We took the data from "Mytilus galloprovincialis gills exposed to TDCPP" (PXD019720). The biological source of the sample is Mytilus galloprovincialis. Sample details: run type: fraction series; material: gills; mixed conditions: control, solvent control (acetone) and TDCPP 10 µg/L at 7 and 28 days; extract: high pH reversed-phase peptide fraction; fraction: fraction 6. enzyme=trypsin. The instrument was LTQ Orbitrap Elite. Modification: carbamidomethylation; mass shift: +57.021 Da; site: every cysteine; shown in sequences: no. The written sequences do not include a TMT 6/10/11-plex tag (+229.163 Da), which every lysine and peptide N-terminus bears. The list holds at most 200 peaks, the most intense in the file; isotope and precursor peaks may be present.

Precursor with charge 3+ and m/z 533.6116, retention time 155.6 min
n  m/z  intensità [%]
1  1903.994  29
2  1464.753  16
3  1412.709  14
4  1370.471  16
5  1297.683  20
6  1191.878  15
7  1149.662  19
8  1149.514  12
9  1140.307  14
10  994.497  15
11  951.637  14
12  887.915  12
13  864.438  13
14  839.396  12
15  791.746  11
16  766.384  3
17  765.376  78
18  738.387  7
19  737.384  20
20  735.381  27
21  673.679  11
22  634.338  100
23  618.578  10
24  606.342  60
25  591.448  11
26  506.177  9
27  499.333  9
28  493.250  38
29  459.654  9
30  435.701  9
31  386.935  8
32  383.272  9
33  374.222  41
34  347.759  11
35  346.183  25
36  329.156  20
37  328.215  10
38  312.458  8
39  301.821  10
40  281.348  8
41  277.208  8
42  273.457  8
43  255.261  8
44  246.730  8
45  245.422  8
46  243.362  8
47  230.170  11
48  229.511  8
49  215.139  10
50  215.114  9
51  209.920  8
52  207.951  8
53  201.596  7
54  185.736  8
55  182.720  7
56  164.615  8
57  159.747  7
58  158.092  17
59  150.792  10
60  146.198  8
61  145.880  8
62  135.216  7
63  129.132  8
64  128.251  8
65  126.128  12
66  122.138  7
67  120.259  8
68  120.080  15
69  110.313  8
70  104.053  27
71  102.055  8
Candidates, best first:
  GSPYMVEIFGGGR (confidence 99%)
Chemical formula: C69[13C]4H112N17[15N]O20S
Monoisotopic mass: 1597.8126 Da
Error: +0.3 ppm
Backbone bonds with an ion: 6 of 12
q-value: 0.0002
Organism: Mytilus galloprovincialis
Neutral mass: 1597.813 Da
Assigned peaks:
102.055	immonium E
104.053	immonium M
120.080	immonium F
126.128	reporter ion
129.132	reporter ion
158.092	y1-NH3
215.114	y2-NH3
230.170	intact tag
329.156	y4-NH3
346.183	y4
374.222	b2
493.250	y5
606.342	a4
634.338	b4
735.381	y7
737.384	a5
738.387	a5 iso1
765.376	b5
766.384	b5 iso1
864.438	b6